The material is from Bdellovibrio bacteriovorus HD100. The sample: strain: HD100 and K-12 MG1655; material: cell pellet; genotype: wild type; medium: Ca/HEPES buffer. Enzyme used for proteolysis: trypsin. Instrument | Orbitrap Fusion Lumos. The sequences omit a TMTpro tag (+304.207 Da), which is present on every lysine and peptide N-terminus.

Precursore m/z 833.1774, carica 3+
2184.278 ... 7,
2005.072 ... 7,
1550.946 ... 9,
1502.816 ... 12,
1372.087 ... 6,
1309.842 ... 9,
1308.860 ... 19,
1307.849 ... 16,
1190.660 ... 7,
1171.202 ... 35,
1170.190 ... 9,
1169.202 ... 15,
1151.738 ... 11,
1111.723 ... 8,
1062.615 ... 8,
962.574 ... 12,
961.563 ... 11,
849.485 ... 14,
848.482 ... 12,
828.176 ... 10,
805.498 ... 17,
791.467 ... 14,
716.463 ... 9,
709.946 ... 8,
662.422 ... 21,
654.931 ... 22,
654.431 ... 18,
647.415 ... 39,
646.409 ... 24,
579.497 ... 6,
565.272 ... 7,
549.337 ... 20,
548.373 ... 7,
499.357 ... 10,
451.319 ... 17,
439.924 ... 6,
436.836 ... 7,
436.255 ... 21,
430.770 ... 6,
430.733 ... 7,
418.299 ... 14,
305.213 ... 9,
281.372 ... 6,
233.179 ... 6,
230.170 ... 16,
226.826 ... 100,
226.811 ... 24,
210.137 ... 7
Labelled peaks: {"y1": 451.319, "y4": 1111.723, "y6": 1307.849, "y6++": 654.431, "b1": 436.255, "b2": 549.337, "b3": 662.422, "b4": 791.467, "b5": 848.482, "b6": 961.563, "b7": 1062.615, "b8": 1190.660, "y7-NH3++": 709.946, "cleaved tag": 305.213, "y6++ iso1": 654.931, "b6 iso1": 962.574, "y6 iso1": 1308.860}
Call: MLIEGLTQPVDLKK, probability 0.99
Modifications: only the fixed ones | Chemical formula: C95[13C]21H200N20[15N]6O30S | Explained intensity: 34% | Protein's organism: Bdellovibrio bacteriovorus | Observed mass: 2496.510 Da | Order not fixed by the main ion series: P9-V10, D11-K13